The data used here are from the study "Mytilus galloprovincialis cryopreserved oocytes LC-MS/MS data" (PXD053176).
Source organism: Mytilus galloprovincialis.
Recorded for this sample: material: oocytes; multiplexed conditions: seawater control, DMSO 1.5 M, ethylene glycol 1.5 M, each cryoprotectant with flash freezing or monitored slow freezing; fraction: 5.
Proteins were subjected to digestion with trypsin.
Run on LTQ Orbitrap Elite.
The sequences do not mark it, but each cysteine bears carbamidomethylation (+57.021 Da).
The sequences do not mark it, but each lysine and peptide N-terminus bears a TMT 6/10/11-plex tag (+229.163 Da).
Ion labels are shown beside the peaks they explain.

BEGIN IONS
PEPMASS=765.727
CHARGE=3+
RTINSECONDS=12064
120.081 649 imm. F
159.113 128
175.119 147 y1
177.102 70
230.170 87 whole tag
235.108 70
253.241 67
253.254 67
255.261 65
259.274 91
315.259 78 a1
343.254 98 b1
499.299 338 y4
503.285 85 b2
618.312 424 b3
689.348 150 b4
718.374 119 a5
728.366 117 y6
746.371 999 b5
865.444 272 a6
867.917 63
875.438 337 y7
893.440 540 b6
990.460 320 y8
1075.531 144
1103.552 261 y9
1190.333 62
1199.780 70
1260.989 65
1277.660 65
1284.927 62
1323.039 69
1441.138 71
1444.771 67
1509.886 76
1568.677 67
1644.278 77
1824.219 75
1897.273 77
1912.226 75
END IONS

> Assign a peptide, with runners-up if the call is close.
ICDAGFLSVLDFNDNPLR (0.99)

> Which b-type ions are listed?
b1, b2, b3, b4, b5 and b6.

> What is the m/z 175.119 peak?
That's y1 at m/z 175.119, in other words the last residue (R), charge 1+.

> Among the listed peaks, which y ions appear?
y1, y4, y6, y7, y8 and y9.